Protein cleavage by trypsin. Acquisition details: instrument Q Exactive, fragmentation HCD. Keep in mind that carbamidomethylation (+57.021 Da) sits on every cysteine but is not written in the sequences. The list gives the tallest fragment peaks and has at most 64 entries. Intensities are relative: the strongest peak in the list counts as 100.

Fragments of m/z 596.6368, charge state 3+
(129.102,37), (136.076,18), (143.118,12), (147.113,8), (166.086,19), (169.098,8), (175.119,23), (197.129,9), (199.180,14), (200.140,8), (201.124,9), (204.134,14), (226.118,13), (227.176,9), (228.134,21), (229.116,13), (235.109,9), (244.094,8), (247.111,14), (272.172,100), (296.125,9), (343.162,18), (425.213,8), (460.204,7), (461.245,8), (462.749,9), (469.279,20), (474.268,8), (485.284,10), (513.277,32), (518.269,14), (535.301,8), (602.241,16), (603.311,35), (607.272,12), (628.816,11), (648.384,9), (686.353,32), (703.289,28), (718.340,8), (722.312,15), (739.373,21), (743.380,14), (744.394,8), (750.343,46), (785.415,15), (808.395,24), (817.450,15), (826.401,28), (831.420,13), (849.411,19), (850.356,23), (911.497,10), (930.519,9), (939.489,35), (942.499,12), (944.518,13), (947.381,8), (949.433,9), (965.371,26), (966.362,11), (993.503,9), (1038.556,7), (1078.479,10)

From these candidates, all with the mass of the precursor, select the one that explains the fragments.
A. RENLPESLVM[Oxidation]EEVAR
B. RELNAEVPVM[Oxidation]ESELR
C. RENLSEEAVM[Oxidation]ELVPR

Selected: A, RENLPESLVM[Oxidation]EEVAR.

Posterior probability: 99%
Interpreted peaks: 175.12 y1; 425.21 y7 2+; 461.25 b8-H2O 2+; 474.27 y4; 485.28 a4; 513.28 b4; 603.31 y5; 686.35 y12-NH3 2+; 739.37 b6; 750.34 y6; 785.42 y7-CH4SO; 808.40 b7-H2O; 826.40 b7; 849.41 y7; 911.50 a8; 939.49 b8; 1038.56 b9